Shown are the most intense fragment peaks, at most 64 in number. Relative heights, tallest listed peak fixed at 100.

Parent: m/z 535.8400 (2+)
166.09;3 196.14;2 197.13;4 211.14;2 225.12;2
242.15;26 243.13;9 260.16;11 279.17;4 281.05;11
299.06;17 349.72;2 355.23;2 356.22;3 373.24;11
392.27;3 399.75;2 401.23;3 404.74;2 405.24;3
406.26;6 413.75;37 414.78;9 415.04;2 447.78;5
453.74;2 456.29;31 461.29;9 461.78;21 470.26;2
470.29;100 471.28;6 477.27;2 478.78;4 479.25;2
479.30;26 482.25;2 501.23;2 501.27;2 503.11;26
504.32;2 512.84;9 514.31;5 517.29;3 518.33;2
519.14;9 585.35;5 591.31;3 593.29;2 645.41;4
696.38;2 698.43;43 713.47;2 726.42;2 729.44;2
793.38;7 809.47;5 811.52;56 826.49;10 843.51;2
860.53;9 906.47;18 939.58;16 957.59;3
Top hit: LPFRALLQI
Conf.: near certain, 99%
Modifications: none; Mass error: +0.6 ppm; Observed mass: 1069.665 Da
Ion assignments:
211.14: b2
242.15: y2-18
243.13: y2-17
260.16: y2
349.72: b6(2+)
355.23: y3-18
356.22: y3-17
373.24: y3
401.23: PFR internal
406.26: b7(2+)
461.29: b8-18(2+)
461.78: b8-17(2+)
470.29: b8(2+)
479.30: y8(2+)
514.31: b4
585.35: b5
698.43: b6
713.47: y6
811.52: b7
843.51: y7-17
860.53: y7
939.58: b8
957.59: y8

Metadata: organism=Homo sapiens. Sample conditions: extract: HLA ligand immunoaffinity purification; method: Orbitrap Fusion Lumos DDA. Data were acquired on peptides that had not been treated with a protease. Precursor fragmentation: CID.